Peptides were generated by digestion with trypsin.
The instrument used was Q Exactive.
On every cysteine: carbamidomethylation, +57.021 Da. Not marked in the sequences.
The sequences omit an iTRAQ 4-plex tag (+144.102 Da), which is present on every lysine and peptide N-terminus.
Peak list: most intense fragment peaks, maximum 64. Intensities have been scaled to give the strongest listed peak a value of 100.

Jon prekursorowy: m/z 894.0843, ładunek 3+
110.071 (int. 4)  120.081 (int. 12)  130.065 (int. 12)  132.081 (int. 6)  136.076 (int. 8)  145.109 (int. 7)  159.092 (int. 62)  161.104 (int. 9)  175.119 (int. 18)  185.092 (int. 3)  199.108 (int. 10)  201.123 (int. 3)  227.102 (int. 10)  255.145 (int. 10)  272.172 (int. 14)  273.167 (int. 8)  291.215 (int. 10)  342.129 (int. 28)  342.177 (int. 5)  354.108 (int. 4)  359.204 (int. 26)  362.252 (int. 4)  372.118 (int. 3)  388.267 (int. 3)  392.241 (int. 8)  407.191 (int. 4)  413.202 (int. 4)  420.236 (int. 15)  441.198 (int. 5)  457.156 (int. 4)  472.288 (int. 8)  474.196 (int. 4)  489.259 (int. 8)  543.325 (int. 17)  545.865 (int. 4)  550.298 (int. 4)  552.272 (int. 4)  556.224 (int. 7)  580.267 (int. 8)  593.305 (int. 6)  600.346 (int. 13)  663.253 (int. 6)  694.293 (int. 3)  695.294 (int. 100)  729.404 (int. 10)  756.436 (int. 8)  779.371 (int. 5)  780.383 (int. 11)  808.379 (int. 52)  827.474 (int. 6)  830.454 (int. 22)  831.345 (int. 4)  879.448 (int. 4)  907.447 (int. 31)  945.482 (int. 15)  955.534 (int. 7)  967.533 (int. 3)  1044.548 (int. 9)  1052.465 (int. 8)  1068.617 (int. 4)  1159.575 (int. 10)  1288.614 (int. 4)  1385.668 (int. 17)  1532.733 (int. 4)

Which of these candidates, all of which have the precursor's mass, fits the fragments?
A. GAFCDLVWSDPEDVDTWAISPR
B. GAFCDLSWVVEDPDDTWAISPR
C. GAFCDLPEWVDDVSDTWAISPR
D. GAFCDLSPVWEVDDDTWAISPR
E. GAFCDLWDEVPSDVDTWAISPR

Choose A, GAFCDLVWSDPEDVDTWAISPR.

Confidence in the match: very high
Peaks accounted for: imm. F 120.081, whole tag 145.109, imm. W 159.092, y1 175.119, int SP 185.092, int PE-CO 199.108, int IS 201.123, int PE 227.102, y2-NH3 255.145, y2 272.172, b2 273.167, int DPE 342.129, y3-NH3 342.177, y3 359.204, a3 392.241, b3 420.236, int PEDV 441.198, int DPED 457.156, y4 472.288, int DTWA 474.196, y5 543.325, a4 552.272, int PEDVD 556.224, b4 580.267, b5 695.294, y6 729.404, a6 780.383, b6 808.379, y7 830.454, a7 879.448, b7 907.447, y8 945.482, y9 1044.548, y10 1159.575, y11 1288.614, y12 1385.668